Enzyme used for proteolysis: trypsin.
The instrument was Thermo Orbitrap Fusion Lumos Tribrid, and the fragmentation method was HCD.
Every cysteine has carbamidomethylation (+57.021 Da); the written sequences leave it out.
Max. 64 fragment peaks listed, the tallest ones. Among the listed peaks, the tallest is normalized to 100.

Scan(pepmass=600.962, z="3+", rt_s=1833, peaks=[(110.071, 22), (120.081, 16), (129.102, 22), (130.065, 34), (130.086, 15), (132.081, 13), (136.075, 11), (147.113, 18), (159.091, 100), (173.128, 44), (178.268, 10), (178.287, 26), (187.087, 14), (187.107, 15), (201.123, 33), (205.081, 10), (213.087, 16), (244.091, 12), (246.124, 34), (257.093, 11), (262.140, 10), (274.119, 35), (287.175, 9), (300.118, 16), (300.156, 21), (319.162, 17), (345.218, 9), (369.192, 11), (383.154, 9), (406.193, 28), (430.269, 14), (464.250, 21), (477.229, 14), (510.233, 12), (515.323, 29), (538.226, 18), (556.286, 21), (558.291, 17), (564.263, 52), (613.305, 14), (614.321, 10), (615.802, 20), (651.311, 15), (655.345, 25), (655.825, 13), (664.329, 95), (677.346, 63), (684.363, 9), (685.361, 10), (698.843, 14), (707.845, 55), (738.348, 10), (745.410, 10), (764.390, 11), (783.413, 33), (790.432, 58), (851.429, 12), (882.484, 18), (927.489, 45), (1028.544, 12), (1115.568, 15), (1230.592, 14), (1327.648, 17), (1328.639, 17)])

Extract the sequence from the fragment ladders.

Precursor m/z = 600.962, charge = 3+, neutral mass = 1799.864 Da.

From a start of water plus a proton (19.018), the y ions read from the C-terminal end:
y1 147.113: +128.095 = K
y2 262.140: +115.027 = D
y3 319.162: +57.022 = G
y4 406.193: +87.031 = S
y5 477.229: +71.036 = A
y6 564.263: +87.034 = S
y7 677.346: +113.083 = L/I
y8 790.432: +113.086 = L/I
y9 927.489: +137.057 = H
y10 1028.544: +101.055 = T
y11 1115.568: +87.024 = S
y12 1230.592: +115.024 = D
y13 1327.648: +97.056 = P
MH+ minus the last y ion: 473.22 = a gap of unknown composition

So far the sequence reads [473.22 Da]PDSTHLLSASGDK, with masses in place of the unread parts. L stands for leucine or isoleucine, which have the same mass.

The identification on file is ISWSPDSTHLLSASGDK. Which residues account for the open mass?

473.22 Da is ISWS, whose residues add up to 473.227.
Whole peptide: calculated 1799.869 Da, measured 1799.864.

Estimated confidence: almost certain
Peak labels:
110.071	immonium H
129.102	y1-H2O
130.086	y1-NH3
147.113	y1
159.091	immonium W
173.128	a2
201.123	b2
213.087	int. PD
262.140	y2
274.119	y6-NH3++
300.118	int. SPD
319.162	y3
369.192	b3-H2O
406.193	y4
464.250	y9++
477.229	y5
538.226	int. PDSTH
558.291	y11++
564.263	y6
615.802	y12++
651.311	int. PDSTHL
664.329	y13++
677.346	y7
698.843	y14-H2O++
707.845	y14++
790.432	y8
927.489	y9
1028.544	y10
1115.568	y11
1230.592	y12
1327.648	y13